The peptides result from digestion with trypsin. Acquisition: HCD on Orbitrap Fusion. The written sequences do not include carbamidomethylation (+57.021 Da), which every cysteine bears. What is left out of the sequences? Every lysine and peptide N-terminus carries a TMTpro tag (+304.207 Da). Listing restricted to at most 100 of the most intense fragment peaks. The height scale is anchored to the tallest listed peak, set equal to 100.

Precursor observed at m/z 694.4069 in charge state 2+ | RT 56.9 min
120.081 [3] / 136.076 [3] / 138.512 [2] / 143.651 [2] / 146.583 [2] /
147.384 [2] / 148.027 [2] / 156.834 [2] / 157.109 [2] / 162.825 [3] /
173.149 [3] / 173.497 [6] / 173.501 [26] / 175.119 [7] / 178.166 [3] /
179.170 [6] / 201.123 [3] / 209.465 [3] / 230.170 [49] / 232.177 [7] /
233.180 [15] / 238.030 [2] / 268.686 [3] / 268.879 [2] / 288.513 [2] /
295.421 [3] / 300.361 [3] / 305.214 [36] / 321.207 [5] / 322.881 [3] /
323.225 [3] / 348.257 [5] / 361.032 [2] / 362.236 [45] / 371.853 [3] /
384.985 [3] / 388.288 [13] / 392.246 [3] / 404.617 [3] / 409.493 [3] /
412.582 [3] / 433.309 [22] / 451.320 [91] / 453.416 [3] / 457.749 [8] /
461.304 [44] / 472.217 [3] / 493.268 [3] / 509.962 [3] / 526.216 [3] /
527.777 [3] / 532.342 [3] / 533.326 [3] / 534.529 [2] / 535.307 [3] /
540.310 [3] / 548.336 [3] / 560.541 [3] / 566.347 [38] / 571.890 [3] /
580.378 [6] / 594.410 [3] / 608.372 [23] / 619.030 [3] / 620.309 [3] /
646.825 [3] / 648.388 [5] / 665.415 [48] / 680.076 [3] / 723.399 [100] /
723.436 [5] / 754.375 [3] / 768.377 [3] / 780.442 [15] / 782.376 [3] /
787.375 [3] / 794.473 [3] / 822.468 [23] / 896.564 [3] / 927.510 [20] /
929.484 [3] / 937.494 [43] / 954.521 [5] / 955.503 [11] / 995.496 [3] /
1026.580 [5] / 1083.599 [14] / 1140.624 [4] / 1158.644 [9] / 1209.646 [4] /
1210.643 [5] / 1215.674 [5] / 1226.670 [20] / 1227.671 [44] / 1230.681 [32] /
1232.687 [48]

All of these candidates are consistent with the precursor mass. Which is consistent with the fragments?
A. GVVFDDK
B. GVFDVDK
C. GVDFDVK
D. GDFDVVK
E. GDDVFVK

B
Matching b and y ions: 8 for A, 12 for B, 8 for C, 4 for D and 4 for E.

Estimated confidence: 99%
Fragment annotation: 120.08 imm F; 305.21 whole tag; 362.24 b1; 433.31 a2; 451.32 y1; 461.30 b2; 548.34 y2-H2O; 566.35 y2; 580.38 a3; 608.37 b3; 648.39 y3-NH3; 665.42 y3; 723.40 b4; 780.44 y4; 794.47 a5; 822.47 b5; 927.51 y5; 937.49 b6; 1026.58 y6